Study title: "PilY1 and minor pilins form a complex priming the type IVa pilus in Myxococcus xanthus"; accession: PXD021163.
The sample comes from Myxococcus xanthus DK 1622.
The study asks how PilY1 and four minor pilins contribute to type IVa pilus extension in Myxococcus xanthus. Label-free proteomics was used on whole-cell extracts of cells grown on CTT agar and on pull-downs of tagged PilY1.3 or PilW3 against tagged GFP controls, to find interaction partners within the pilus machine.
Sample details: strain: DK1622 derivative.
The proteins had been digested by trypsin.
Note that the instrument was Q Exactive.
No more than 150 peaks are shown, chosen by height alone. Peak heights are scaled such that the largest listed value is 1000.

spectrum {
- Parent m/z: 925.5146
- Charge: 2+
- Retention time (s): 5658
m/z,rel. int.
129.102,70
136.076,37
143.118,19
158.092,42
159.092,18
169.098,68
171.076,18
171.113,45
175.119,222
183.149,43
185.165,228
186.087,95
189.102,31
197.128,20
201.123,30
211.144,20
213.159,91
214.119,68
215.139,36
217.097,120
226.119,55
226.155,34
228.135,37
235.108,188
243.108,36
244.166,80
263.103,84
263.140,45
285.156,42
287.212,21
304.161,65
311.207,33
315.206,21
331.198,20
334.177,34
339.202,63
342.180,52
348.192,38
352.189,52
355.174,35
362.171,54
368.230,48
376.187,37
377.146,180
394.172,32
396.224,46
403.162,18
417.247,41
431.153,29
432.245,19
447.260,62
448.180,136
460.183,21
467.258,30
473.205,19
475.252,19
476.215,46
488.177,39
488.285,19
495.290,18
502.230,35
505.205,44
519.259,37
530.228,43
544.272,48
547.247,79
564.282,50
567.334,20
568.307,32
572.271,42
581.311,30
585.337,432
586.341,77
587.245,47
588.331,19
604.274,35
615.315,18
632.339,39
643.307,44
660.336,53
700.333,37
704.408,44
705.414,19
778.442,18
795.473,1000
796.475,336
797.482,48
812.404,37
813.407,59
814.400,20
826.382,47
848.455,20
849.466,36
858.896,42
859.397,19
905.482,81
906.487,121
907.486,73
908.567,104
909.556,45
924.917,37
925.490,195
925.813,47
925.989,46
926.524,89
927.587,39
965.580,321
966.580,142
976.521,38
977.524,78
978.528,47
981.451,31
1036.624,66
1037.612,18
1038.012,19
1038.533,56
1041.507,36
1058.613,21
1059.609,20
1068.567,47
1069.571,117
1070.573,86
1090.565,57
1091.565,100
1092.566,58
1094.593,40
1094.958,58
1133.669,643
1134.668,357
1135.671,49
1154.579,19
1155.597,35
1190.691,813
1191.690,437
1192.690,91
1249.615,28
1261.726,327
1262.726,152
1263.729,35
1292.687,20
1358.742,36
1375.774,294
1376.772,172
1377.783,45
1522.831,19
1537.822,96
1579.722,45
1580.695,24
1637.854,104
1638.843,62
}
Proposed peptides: {"VIN(+0.98)FNAGPAGLPLPALER": 0.98}
Modified residues: deamidation on N3
Calculated monoisotopic mass: 1849.0098 Da
Precursor mass error: +2.6 ppm
Matched intensity: 65%
Backbone bonds with an ion: 14 of 17
Source protein: Phosphoserine aminotransferase (serC, Q1D2L9)
Location: 3-20
Species: Myxococcus xanthus
Precursor neutral mass: 1849.015 Da
Fragment assignments: 175.119 -> y1, 304.161 -> y2, 417.247 -> y3, 488.285 -> y4, 585.337 -> y5, 795.473 -> y7, 965.580 -> y9, 1036.624 -> y10, 1133.669 -> y11, 567.334 -> y11++, 1190.691 -> y12, 1261.726 -> y13, 1375.774 -> y14, 1522.831 -> y15, 1637.854 -> y16, 213.159 -> b2, 475.252 -> b4, 660.336 -> b6, 158.092 -> y1-NH3, 568.307 -> y5-NH3, 778.442 -> y7-NH3, 1358.742 -> y14-NH3, 572.271 -> b5-NH3, 643.307 -> b6-NH3, 700.333 -> b7-NH3, 1038.533 -> b11-NH3, 185.165 -> a2, 447.260 -> a4, 632.339 -> a6, 143.118 -> int(GL-CO), 169.098 -> int(PA), 171.113 -> int(GL), 183.149 -> int(LP-CO), 186.087 -> int(NA), 211.144 -> int(LP), 226.119 -> int(AGP), 235.108 -> int(N(+0.98)F-CO), 243.108 -> int(NAG), 263.103 -> int(N(+0.98)F), 339.202 -> int(PAGL), 376.187 -> int(IN(+0.98)F), 377.146 -> int(N(+0.98)FN), 448.180 -> int(N(+0.98)FNA), 586.341 -> y5 iso1, 796.475 -> y7 iso1, 797.482 -> y7 iso2, 966.580 -> y9 iso1, 1134.668 -> y11 iso1, 1135.671 -> y11 iso2, 1191.690 -> y12 iso1, 1192.690 -> y12 iso2, 1262.726 -> y13 iso1, 1263.729 -> y13 iso2, 1376.772 -> y14 iso1, 1377.783 -> y14 iso2